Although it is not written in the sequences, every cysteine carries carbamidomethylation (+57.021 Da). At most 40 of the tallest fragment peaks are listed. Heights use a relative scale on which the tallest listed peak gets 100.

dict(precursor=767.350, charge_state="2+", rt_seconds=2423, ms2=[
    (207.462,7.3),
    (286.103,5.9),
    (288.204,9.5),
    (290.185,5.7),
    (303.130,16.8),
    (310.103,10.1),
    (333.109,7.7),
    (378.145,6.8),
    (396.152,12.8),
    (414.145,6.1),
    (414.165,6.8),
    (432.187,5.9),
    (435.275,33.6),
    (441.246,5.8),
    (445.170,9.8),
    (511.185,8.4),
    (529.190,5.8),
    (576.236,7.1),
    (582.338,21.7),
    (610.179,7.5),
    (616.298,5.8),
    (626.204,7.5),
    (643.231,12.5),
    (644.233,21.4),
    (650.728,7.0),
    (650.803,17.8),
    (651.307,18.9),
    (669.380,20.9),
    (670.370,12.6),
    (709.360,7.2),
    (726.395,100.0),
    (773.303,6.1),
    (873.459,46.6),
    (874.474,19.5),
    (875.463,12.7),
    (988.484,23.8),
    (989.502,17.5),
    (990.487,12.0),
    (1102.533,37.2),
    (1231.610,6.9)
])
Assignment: ESSQNDFGSFFLR
Chance of being right: 0.99
Also possible: n/a
Modifications: none | Formula: C68H96N18O23 | Bond coverage: 8 of 12 | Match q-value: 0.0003 | Neutral mass: 1532.685 Da | Order not fixed by the main ion series: E1-Q4, L12-R13
Fragment assignments:
726.395	y6
873.459	y7
1102.533	y9
435.275	y3
988.484	y8
582.338	y4
669.380	y5
651.307	y11-NH3++ M+1
650.803	y11-NH3++
303.130	internal SSQ
643.231	b6-H2O
445.170	internal SQND
288.204	y2
709.360	y6-NH3
414.165	b4-H2O
286.103	b3-H2O
529.190	b5-NH3

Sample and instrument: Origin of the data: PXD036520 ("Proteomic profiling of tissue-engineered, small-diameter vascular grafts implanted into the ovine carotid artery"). In terms of species, the sample is from Ovis aries. Enzyme: trypsin. Mass spectrometer used: timsTOF Pro.